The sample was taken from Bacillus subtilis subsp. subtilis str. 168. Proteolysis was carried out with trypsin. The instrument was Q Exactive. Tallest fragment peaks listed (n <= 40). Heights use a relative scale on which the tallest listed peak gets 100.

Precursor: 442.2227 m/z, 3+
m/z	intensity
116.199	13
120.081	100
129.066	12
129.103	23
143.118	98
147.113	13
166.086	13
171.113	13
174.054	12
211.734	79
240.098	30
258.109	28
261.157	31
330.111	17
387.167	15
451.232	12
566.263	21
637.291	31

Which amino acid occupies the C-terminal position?
Lysine [K].

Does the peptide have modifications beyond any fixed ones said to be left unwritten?
Yes, modified as follows: oxidation to kynurenine on W9.

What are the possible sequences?
GIEQFLADW[Trp->Kynurenin]NK
ID confidence: high

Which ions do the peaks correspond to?
  120.081 immonium F
  129.103 y1-H2O
  143.118 a2
  147.113 y1
  171.113 b2
  240.098 int EQ-H2O
  258.109 int EQ
  261.157 y2
  451.232 y3
  566.263 y4
  637.291 y5